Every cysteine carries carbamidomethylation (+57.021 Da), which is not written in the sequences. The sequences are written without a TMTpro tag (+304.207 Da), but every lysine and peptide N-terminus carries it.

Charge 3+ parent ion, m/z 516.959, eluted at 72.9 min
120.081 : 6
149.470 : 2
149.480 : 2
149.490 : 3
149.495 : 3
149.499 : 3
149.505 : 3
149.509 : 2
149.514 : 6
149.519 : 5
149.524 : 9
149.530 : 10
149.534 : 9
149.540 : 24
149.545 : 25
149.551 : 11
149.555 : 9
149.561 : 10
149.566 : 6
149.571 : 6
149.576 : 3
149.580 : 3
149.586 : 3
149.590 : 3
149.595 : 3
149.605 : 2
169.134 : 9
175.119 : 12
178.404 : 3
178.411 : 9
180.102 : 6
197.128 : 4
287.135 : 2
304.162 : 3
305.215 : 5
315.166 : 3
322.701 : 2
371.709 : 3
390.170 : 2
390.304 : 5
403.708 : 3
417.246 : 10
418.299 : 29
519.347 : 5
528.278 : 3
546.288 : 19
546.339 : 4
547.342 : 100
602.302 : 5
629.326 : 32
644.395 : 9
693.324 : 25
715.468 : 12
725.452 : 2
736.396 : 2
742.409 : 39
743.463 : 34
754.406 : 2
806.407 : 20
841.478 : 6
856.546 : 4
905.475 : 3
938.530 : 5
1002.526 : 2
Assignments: 175.119 [y1], 304.162 [y2], 417.246 [y3], 546.288 [y4], 693.324 [y5], 806.407 [y6], 403.708 [y6^2], 905.475 [y7], 1002.526 [y8], 418.299 [b1], 547.342 [b2], 644.395 [b3], 743.463 [b4], 856.546 [b5], 287.135 [y2-17], 528.278 [y4-18], 629.326 [y5-64], 742.409 [y6-64], 371.709 [y6-64^2], 841.478 [y7-64], 938.530 [y8-64], 725.452 [b4-18], 390.304 [a1], 519.347 [a2], 715.468 [a4], 169.134 [internal PV-28], 197.128 [internal PV], 390.170 [internal IM[+15.9949]E], 305.215 [tag ion]
Suggested sequence: LEPVIM[+15.9949]ELER
Conf.: confident, 99%
Other candidates: none
Theoretical neutral mass: 1547.8554 Da | Explained intensity: 66%

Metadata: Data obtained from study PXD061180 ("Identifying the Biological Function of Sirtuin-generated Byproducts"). The material is from Homo sapiens. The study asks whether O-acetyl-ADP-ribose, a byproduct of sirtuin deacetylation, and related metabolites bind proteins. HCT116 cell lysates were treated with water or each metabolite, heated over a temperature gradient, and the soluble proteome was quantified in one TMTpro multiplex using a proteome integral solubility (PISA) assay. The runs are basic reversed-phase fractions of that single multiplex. The protease here was trypsin. Acquisition details: instrument Orbitrap Fusion Lumos, fragmentation HCD.